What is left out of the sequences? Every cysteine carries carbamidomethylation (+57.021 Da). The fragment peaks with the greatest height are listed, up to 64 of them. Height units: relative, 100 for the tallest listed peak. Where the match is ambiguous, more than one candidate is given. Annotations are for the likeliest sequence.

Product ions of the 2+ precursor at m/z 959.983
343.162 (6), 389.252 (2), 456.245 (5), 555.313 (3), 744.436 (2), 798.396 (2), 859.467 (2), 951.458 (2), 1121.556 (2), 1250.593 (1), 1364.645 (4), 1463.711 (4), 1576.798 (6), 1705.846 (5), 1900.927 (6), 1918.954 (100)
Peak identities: 389.252 = y3 +KNK, 744.436 = y6 +NQI, 859.467 = y7 +D, 1121.556 = y9 +FD, 1250.593 = y10 +E, 1364.645 = y11 +N, 1463.711 = y12 +V, 1576.798 = y13 +I, 1705.846 = y14 +E, 343.162 = b3 +NVE, 456.245 = b4 +I, 555.313 = b5 +V, 798.396 = b7 +NE, 951.458 = precursor-NH3^2, 1918.954 = precursor
Top hit: NVEIVNEFDDNQIKNK
Estimated confidence: secure
PTMs: none
Monoisotopic mass: 1917.9432 Da
Share of listed intensity explained: 96%
Backbone bonds with an ion: 9 of 15
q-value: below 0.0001
Protein match: DUF695 domain-containing protein (D1632_15400, A0A3M7LAE1)
Neutral mass: 1917.951 Da
Order not shown by the fragments: N1-V2, F8-D9, N11-I13, K14-K16

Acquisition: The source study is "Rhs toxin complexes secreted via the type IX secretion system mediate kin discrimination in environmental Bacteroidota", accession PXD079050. Sample species: Chryseobacterium nematophagum. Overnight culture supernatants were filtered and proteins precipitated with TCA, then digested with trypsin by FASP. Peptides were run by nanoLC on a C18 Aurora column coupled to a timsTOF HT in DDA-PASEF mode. Recorded for this sample: material: culture supernatant (secreted proteins); time: overnight culture; extract: TCA precipitation. The peptides result from digestion with trypsin. Instrument = timsTOF HT.